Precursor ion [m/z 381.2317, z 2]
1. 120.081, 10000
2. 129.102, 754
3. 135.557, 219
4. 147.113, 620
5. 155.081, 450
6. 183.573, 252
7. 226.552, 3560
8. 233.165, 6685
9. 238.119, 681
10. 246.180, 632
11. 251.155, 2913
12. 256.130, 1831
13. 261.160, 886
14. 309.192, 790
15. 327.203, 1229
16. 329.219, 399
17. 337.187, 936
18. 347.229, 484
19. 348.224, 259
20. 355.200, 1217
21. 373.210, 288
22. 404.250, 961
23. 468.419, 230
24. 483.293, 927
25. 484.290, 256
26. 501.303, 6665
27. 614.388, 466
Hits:
1. FLPGTVK (very high)
Calculated mass: 760.4483 Da
Error: +0.7 ppm
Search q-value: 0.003
Protein match: Carbohydrate ABC transporter substrate-binding protein, CUT1 family (SAMN02745226_00049, A0A1M7RR52)
Residues: 112-118
Protein's organism: Fervidobacterium gondwanense
Observed mass: 760.449 Da
Stretches of unproven order: none
Assignments: 147.113 [y1] | 246.180 [y2] | 347.229 [y3] | 404.250 [y4] | 501.303 [y5] | 251.155 [y5++] | 614.388 [y6] | 261.160 [b2] | 129.102 [y1-H2O] | 329.219 [y3-H2O] | 483.293 [y5-H2O] | 233.165 [a2] | 155.081 [int PG] | 238.119 [int PGT-H2O] | 256.130 [int PGT] | 355.200 [int PGTV] | 120.081 [immonium F]

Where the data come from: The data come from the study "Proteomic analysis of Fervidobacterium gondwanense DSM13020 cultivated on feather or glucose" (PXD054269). Sample source (organism): Fervidobacterium gondwanense DSM 13020. Sample conditions: strain: DSM 13020; genome: CP126501. The proteins had been digested by trypsin. What were the spectra measured on? Orbitrap Exploris 480.